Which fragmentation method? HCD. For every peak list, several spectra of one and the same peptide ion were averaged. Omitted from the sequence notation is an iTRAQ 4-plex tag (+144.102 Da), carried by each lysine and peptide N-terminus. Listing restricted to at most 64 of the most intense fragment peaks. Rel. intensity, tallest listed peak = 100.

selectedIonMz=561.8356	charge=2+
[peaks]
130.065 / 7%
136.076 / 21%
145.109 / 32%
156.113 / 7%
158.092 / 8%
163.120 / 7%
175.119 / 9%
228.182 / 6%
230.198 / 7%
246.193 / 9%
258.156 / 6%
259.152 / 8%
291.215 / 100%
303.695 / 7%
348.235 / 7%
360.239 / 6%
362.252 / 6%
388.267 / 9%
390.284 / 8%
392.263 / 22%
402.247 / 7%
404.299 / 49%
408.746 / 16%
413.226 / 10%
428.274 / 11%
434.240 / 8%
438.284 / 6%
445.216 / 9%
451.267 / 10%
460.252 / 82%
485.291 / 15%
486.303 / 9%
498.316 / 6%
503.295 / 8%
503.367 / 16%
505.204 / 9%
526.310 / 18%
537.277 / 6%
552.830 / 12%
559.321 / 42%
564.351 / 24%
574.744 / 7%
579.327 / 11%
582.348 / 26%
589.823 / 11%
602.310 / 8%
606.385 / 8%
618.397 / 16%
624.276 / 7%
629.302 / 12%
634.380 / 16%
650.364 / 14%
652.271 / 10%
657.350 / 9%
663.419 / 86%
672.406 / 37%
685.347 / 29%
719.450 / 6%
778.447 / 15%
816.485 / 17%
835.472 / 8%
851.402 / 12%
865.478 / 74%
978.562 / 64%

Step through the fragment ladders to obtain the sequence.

The neutral mass of the precursor (m/z 561.8356, 2+) is 1121.657 Da.

y ladder, read from the C-terminal end, beginning with water plus a proton (19.018):
y1 175.119: +156.101 = R
y3 451.267: +276.148 = tentatively L/I + Y, order unknown
y4 564.351: +113.084 = L/I
y5 663.419: +99.068 = V
y6 778.447: +115.028 = D
y7 865.478: +87.031 = S
From the end of the y ladder to the whole peptide (MH+): 257.19 = L/I with the terminal +144.10

Take a proton (1.007) as the start and read the b series from the N-terminus:
b(n) 460.252: +459.245 = residues not identified by this step
b(n) 559.321: +99.069 = V
b(n) 672.406: +113.085 = L/I
b(n) 835.472: +163.066 = Y
Delta mass, final b ion to full peptide (MH+ minus water): 269.18 = tentatively L/I + R, order unknown

Given the precursor mass, the b ion at 835.472 and the y ion at 175.119 break bonds that are 113.08 apart: L/I

Matched peptide: LSDVLYIR. Calculated mass: 1121.657 Da. The steps do not tell L from I, so the letters chosen there are not shown by the ladders.

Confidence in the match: 0.99
Ions assigned:
Imm-Y	136.08
intact tag	145.11
y1-NH3+	158.09
y1+	175.12
a1+	230.20
y3-NH3+	434.24
y3+	451.27
b3+	460.25
parent-H2O++	552.83
b4+	559.32
y4+	564.35
y5+	663.42
b5+	672.41
y6+	778.45
b6+	835.47
y7+	865.48